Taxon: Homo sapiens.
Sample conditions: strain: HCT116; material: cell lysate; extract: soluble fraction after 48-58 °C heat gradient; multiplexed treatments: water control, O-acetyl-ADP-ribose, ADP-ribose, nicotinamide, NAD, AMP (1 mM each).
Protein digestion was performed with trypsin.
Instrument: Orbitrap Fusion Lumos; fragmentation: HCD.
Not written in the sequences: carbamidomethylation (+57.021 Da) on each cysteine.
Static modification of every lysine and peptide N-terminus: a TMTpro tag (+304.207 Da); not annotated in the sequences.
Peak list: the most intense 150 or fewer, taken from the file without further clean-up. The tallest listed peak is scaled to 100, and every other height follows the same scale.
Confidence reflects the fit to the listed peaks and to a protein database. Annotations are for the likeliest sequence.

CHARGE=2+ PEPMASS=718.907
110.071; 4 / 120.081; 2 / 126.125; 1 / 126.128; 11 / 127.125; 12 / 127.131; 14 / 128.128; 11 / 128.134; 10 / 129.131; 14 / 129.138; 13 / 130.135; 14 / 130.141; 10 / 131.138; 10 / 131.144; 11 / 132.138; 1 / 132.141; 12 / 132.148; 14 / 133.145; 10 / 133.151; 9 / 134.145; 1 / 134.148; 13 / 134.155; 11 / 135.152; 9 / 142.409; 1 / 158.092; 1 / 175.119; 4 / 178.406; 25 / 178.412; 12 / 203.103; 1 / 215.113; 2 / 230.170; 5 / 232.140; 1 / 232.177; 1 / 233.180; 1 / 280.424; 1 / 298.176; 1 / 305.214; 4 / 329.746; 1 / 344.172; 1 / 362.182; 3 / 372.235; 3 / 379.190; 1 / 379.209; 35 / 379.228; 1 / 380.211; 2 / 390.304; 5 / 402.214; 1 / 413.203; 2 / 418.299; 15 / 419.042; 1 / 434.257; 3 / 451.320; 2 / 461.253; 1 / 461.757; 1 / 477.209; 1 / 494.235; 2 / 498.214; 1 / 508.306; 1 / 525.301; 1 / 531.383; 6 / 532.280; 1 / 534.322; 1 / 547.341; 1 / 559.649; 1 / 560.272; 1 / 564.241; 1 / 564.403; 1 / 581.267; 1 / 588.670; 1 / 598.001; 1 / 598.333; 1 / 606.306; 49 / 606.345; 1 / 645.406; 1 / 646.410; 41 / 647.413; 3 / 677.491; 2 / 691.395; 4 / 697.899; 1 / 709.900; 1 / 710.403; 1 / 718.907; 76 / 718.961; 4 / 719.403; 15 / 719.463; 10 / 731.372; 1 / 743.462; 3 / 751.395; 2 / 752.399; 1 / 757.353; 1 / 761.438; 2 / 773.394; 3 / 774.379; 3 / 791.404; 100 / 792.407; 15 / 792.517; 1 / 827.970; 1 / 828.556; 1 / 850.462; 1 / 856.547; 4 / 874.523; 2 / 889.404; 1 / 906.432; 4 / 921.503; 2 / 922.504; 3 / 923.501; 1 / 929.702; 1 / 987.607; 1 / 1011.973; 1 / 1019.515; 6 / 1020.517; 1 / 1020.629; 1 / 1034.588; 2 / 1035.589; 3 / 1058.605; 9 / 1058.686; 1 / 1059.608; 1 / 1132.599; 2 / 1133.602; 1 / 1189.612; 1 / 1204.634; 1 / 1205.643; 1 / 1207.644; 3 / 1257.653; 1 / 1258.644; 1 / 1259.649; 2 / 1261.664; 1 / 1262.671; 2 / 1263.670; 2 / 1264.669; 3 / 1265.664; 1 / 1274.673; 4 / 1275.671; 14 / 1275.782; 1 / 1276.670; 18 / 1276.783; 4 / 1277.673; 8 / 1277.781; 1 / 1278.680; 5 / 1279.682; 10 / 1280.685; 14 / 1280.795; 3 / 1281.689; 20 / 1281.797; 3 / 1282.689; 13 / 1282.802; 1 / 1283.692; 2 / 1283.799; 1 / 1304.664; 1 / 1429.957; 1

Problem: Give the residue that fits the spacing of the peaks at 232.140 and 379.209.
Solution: The gap is 147.069, which matches phenylalanine (F), residue mass 147.068.

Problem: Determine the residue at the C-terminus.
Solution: R, arginine.

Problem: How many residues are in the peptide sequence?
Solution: Residue count: 10.

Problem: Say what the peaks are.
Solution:
175.119,y1 +R
232.140,y2 +G
379.209,y3 +F
494.235,y4 +D
581.267,y5 +S
791.404,y7 +PI
906.432,y8 +D
1019.515,y9 +I
418.299,b1 +L
531.383,b2 +I
646.410,b3 +D
743.462,b4 +P
856.547,b5 +I
1058.605,b7 +SD
158.092,y1-NH3
215.113,y2-NH3
362.182,y3-NH3
477.209,y4-NH3
564.241,y5-NH3
773.394,y7-H2O
774.379,y7-NH3
889.404,y8-NH3
390.304,a1
828.556,a5
709.900,precursor-H2O^2
718.907,precursor^2
298.176,internal PIS
413.203,internal DPIS
560.272,internal PISDF
120.081,imm. F
305.214,whole tag
126.125,reporter
126.128,reporter
127.125,reporter
127.131,reporter
128.128,reporter
128.134,reporter
129.131,reporter
129.138,reporter
130.135,reporter
130.141,reporter
131.138,reporter
131.144,reporter
132.138,reporter
132.141,reporter
132.148,reporter
133.145,reporter
133.151,reporter
134.145,reporter
134.148,reporter
134.155,reporter
135.152,reporter
380.211,y3+i
647.413,b3+i
710.403,precursor-H2O^2+i
719.403,precursor^2+i
792.407,y7+i
1020.517,y9+i
1059.608,b7+i

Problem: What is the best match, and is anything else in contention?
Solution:
1. LIDPISDFGR	0.99

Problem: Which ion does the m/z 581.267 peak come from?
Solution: The ion y5 gives the peak at m/z 581.267; it corresponds to the last 5 residues (SDFGR), charge 1+.